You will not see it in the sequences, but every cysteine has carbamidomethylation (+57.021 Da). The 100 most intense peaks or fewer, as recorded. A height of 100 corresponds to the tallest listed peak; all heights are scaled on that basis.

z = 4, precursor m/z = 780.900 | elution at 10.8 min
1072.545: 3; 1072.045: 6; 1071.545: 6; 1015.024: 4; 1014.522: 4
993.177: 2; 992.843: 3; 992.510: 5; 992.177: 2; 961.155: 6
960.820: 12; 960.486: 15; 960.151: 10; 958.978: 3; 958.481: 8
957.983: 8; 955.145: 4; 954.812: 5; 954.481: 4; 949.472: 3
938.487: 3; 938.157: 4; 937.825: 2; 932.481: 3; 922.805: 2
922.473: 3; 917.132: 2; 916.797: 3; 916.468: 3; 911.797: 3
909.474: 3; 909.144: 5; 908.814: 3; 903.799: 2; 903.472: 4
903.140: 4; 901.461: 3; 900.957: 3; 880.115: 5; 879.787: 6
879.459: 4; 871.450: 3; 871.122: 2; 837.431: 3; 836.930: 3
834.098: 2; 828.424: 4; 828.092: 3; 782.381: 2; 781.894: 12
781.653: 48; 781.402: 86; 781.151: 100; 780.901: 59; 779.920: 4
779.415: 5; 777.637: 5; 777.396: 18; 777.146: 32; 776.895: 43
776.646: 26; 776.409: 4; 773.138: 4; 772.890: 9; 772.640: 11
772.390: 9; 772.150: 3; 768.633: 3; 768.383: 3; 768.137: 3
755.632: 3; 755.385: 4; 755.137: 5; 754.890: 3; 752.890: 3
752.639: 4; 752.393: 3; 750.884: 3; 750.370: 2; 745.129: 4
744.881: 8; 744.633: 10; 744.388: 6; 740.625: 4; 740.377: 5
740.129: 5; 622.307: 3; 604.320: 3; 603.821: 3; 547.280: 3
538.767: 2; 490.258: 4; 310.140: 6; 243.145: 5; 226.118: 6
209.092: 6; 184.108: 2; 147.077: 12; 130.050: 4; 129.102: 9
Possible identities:
1. NKNQHQTKNLNQDQQHGRKANKISYQ (99%)
Modified residues: none
Formula: C129H210N48O43
Theoretical neutral mass: 3119.5721 Da
Matched intensity: 74%
Taxon: Homo sapiens
Specificity: one end was not made by the enzyme
Stretches of unproven order: N1-K2, N3-Q4, T7-K8, D13-A20, N21-K22
Annotated peaks: 130.050 -> y1-NH3, 147.077 -> y1, 226.118 -> b2-NH3, 243.145 -> b2, 310.140 -> y2, 490.258 -> b8++, 538.767 -> b9-NH3++, 547.280 -> b9++, 603.821 -> b10++, 604.320 -> b10++ isotope, 622.307 -> b5, 750.370 -> b6, 752.393 -> y6, 776.409 -> precursor-H2O++++, 776.646 -> precursor-NH3++++, 776.895 -> precursor-NH3++++ isotope, 777.146 -> precursor-NH3++++ 2nd isotope, 777.396 -> precursor-NH3++++ 3rd isotope, 780.901 -> precursor++++, 781.151 -> precursor++++ isotope, 781.402 -> precursor++++ 2nd isotope, 781.653 -> precursor++++ 3rd isotope, 836.930 -> y14++, 837.431 -> y14++ isotope, 871.122 -> b22+++, 871.450 -> b22+++ isotope, 879.459 -> y22+++, 879.787 -> y22+++ isotope, 880.115 -> y22+++ 2nd isotope, 900.957 -> y15++, 901.461 -> y15++ isotope, 908.814 -> b23+++, 909.144 -> b23+++ isotope, 909.474 -> b23+++ 2nd isotope, 937.825 -> b24+++, 938.157 -> b24+++ isotope, 938.487 -> b24+++ 2nd isotope, 957.983 -> y16++, 958.481 -> y16++ isotope, 958.978 -> y16++ 2nd isotope, 960.151 -> y24+++, 960.486 -> y24+++ isotope, 960.820 -> y24+++ 2nd isotope, 961.155 -> y24+++ 3rd isotope, 992.177 -> b25+++, 992.510 -> b25+++ isotope, 992.843 -> b25+++ 2nd isotope, 993.177 -> b25+++ 3rd isotope, 1014.522 -> y17++, 1015.024 -> y17++ isotope, 1071.545 -> y18++, 1072.045 -> y18++ isotope, 1072.545 -> y18++ 2nd isotope

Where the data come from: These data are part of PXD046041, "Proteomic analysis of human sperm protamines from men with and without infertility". The origin of the sample is Homo sapiens. The sample: material: sperm; extract: acid-extracted protamines, gel bands of protamine 1 and 2. enzyme=chymotrypsin. MS instrument: Orbitrap Fusion Lumos.